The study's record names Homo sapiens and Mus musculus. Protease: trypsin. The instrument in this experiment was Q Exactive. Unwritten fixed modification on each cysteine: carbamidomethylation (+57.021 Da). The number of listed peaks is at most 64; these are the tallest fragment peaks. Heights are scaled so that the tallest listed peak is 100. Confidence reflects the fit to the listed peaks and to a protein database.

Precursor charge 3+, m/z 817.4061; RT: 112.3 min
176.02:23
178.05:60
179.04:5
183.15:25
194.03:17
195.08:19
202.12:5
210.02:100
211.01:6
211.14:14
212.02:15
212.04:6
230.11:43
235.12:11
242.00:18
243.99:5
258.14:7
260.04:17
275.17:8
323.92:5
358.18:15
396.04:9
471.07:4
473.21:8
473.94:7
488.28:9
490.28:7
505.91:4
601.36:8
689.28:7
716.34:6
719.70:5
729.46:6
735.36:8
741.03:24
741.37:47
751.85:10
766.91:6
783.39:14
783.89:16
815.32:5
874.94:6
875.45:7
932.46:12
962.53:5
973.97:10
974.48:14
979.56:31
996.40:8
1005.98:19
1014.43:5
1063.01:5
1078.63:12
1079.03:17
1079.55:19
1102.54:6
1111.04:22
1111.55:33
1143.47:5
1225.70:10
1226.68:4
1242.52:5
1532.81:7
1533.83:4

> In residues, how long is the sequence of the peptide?
Residues: 21.

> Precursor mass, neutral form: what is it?
With 1.00728 as the proton mass, (m/z − 1.00728) × 3 = 2449.196 Da.

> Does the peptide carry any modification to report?
Yes. Reportable: oxidation on M5.

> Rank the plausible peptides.
TQPIM[+15.9949]DTDGSYFVYSKLNVQK
Confidence: 0.99
Lower-ranked matches: none in contention

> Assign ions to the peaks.
741.37: y(19)^3+ 13C, 230.11: b(2), 1111.55: y(19)^2+ 13C, 979.56: y(8), 741.03: y(19)^3+, 1111.04: y(19)^2+, 1005.98: y(17)^2+, 358.18: int PIM[+15.9949], 1078.63: y(9), 932.46: y(16)^2+, 1225.70: y(10), 488.28: y(4), 601.36: y(5), 275.17: y(2), 473.21: int PIM[+15.9949]D, 1532.81: y(13), 689.28: int PIM[+15.9949]DTD, 258.14: y(2)-NH3, 875.45: y(15)^2+ 13C, 490.28: y(8)^2+, 1102.54: y(19)-NH3^2+, 874.94: y(15)^2+, 766.91: y(13)^2+, 729.46: y(6), 202.12: a(2), 962.53: y(8)-NH3